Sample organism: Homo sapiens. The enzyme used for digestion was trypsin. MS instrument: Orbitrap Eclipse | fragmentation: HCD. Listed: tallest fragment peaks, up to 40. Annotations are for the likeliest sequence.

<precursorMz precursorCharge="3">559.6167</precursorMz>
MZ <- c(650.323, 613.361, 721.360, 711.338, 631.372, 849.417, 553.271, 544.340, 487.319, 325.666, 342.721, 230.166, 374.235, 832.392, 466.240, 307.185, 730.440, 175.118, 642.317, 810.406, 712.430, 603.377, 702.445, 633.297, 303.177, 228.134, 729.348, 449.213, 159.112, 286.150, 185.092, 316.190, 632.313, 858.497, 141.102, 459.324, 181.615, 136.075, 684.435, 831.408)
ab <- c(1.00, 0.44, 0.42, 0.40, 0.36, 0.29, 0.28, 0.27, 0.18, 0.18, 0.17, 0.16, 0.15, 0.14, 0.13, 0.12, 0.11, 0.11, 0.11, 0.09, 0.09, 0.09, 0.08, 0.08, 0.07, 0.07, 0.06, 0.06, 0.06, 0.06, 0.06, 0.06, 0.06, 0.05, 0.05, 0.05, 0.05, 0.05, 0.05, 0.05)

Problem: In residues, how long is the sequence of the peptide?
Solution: The peptide is 13 residues long.

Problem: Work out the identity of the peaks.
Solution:
175.118  y1
303.177  y3
466.240  y4
553.271  y5
650.323  y6
325.666  y6(2+)
721.360  y7
849.417  y8
642.317  b3
729.348  b4
286.150  y3-NH3
449.213  y4-NH3
632.313  y6-H2O
633.297  y6-NH3
831.408  y8-H2O
832.392  y8-NH3
487.319  b2-H3PO4
544.340  b3-H3PO4
631.372  b4-H3PO4
711.338  b4-H2O
730.440  b5-H3PO4
810.406  b5-H2O
858.497  b6-H3PO4
185.092  int(PS)
228.134  int(VQ)
136.075  imm. Y

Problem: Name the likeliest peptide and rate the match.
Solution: [TMTpro]-S[Phospho]LGSVQAPSYGAR (prob. 99%)

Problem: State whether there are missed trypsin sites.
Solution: It has none.

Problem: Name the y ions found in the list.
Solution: y1, y3, y4, y5, y6, y7 and y8.

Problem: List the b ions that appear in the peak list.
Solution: b3 and b4.

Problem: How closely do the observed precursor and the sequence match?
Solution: m/z calculated: 559.6158. Resulting error: +1.6 ppm.